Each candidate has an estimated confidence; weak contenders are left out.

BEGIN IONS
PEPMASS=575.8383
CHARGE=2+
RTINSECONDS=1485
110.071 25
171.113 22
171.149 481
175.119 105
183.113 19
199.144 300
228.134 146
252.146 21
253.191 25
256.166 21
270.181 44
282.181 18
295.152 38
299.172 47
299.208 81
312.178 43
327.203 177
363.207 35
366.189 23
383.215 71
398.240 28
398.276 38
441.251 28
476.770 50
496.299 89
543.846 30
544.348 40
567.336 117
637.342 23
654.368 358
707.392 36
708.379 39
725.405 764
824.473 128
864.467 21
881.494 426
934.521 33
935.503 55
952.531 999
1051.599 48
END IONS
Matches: {"ALAANITAHLR": "leaning, 65%", "ALAANITALHR": "doubtful, 5%", "something else": "doubtful, 30%"}
Measured neutral mass: 1149.662 Da
Ions assigned for the leading candidate:
110.071 Imm-H
175.119 y1+
256.166 b3+
299.208 a4+
327.203 b4+
496.299 y4+
824.473 y7+

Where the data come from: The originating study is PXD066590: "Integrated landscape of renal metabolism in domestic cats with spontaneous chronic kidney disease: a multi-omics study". The material is from Felis catus. Sample details: material: kidney medulla. The sample was digested using trypsin. The experiment used Orbitrap Fusion Lumos as its mass spectrometer.